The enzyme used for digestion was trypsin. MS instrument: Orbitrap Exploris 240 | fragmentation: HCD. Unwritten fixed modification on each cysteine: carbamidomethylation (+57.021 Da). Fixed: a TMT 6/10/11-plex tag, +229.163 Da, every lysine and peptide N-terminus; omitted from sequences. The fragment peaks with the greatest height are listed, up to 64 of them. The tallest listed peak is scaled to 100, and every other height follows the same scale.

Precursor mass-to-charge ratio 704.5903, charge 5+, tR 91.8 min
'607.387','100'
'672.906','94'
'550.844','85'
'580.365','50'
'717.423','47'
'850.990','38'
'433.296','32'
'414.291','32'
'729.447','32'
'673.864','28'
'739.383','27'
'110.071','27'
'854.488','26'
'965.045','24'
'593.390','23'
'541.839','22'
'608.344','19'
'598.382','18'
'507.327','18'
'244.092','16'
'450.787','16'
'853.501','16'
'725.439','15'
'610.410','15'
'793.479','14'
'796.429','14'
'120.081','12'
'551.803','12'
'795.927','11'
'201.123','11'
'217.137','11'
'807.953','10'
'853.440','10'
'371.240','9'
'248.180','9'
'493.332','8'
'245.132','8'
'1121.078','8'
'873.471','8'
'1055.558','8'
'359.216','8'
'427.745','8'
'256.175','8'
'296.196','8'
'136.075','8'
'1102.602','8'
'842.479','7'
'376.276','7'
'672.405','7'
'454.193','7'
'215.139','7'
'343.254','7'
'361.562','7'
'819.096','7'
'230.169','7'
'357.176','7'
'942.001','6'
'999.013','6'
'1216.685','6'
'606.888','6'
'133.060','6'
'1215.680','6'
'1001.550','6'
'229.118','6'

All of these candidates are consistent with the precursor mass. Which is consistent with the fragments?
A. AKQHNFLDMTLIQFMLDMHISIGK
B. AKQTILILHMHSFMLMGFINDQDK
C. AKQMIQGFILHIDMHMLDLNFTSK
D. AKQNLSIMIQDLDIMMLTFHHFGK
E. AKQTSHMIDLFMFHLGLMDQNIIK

D.

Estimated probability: 0.99
Assignments: 110.07 Imm-H; 120.08 Imm-F; 201.12 internal-LS; 215.14 internal-LT; 217.14 internal-IM-CO; 229.12 internal-DL; 230.17 intact tag; 244.09 internal-QD; 245.13 internal-IM; 357.18 internal-IQD; 359.22 y4²⁺; 376.28 y1; 427.75 y5²⁺; 433.30 y2; 450.79 b4²⁺; 507.33 b5²⁺; 541.84 b6-H2O²⁺; 550.84 b6²⁺; 551.80 y7²⁺; 580.37 y3; 598.38 b7-H2O²⁺; 607.39 b7²⁺; 608.34 y8²⁺; 672.91 b8²⁺; 673.86 y9²⁺; 717.42 y4; 729.45 b9²⁺; 739.38 y10²⁺; 793.48 b10²⁺; 795.93 y11²⁺; 796.43 y11²⁺+i; 842.48 b11-NH3²⁺; 850.99 b11²⁺; 853.44 y12²⁺; 854.49 y5; 965.05 b13²⁺; 1001.55 y6; 1102.60 y7; 1215.68 y8; 1216.69 y8+i